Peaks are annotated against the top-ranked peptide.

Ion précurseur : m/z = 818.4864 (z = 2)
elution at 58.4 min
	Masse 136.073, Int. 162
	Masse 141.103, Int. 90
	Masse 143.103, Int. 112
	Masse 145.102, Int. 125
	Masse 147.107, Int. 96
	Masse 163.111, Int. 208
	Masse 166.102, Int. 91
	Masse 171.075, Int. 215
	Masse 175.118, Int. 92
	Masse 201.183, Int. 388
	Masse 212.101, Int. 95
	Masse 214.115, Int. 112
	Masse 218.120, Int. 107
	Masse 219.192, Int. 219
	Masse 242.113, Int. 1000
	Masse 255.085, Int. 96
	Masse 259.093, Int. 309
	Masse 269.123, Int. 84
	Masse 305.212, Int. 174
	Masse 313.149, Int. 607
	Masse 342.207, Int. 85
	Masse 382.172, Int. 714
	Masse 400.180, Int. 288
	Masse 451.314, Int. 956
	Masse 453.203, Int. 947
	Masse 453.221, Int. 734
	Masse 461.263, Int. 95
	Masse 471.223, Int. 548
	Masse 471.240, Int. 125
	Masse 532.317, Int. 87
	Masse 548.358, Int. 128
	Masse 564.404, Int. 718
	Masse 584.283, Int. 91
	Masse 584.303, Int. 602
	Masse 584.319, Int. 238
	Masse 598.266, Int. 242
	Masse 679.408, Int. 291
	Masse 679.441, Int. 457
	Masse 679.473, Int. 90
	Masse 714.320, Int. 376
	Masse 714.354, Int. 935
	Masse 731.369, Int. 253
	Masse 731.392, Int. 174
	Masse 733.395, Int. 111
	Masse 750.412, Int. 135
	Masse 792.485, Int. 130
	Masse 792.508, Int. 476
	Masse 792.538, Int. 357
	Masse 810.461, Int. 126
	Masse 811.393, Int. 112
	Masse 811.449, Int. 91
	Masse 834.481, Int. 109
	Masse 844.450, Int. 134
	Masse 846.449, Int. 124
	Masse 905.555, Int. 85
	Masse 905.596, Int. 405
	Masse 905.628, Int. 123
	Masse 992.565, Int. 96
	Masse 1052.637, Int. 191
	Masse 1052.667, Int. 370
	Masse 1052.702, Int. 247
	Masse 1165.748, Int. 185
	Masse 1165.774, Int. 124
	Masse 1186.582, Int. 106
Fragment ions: 171.075 is b2, 214.115 is a3, 242.113 is b3, 305.212 is whole tag, 313.149 is b4, 382.172 is b5-H2O, 400.180 is b5, 451.314 is y1, 453.203 is b6-H2O, 471.223 is b6, 564.404 is y2, 584.303 is b7, 679.441 is y3, 731.369 is b8, 792.508 is y4, 844.450 is b9, 905.596 is y5, 1052.667 is y6, 1165.748 is y7
Rank 1: [+42.0106]-AGAASALFLLDIK[+304.2054] (confidence 99%)
PTMs: acetylation on the N-terminus and an iTRAQ 8-plex tag on K13
Chemical formula: C69[13C]7H126N17[15N]O21
Theoretical neutral mass: 1634.9550 Da
Intensity explained: 53%
Observed mass: 1634.958 Da
Residues the ladder does not order: A1-G2

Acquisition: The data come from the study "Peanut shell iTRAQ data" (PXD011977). Sample from Arachis hypogaea. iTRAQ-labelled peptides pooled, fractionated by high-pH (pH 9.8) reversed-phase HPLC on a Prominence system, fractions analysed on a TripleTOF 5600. Sample conditions: run type: fraction series; material: shell; extract: high-pH reversed-phase peptide fraction; itraq channels: mixed treatment conditions. Proteins were cut into peptides with trypsin. Instrument used: TripleTOF 5600.